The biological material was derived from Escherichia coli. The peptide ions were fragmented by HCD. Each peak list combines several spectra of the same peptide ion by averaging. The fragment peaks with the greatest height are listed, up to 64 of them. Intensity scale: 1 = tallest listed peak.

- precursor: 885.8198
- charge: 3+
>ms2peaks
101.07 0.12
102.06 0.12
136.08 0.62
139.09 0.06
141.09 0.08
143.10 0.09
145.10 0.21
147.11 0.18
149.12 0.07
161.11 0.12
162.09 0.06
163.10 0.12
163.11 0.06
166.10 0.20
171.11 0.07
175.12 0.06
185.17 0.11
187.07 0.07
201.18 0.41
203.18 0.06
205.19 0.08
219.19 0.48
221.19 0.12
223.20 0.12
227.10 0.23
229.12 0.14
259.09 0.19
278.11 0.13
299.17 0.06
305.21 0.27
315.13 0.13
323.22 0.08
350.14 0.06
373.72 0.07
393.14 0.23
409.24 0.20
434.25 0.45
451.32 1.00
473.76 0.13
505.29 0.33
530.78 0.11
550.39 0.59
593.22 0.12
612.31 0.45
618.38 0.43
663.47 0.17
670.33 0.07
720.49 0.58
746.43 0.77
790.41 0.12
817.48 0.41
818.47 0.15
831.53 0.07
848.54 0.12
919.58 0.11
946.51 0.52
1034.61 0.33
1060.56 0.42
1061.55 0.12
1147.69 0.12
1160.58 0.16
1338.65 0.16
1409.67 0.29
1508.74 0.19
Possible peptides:
* (+304.21)-EALQAENYDAVIDAQGLVK(+304.21) (99%)
PTMs: an iTRAQ 8-plex tag on the N-terminus and an iTRAQ 8-plex tag on K19 | Molecular formula: C103[13C]14H191N29[15N]2O38 | Matched intensity: 67% | Backbone bonds with an ion: 17 of 18
Matched peaks:
* 101.07 = imm(Q)
* 102.06 = imm(E)
* 136.08 = imm(Y)
* 171.11 = int AV
* 187.07 = int DA
* 229.12 = int ID
* 278.11 = int NY
* 299.17 = int QGL
* 305.21 = cleaved tag
* 315.13 = int AEN
* 350.14 = int YDA
* 393.14 = int NYD
* 434.25 = b(1)+
* 451.32 = y(1)+
* 505.29 = b(2)+
* 550.39 = y(2)+
* 618.38 = b(3)+
* 663.47 = y(3)+
* 720.49 = y(4)+
* 746.43 = b(4)+
* 817.48 = b(5)+
* 818.47 = b(5)+ isotope
* 831.53 = y(5)-NH3+
* 848.54 = y(5)+
* 919.58 = y(6)+
* 946.51 = b(6)+
* 1034.61 = y(7)+
* 1060.56 = b(7)+
* 1061.55 = b(7)+ isotope
* 1147.69 = y(8)+
* 1338.65 = b(9)+
* 1409.67 = b(10)+
* 1508.74 = b(11)+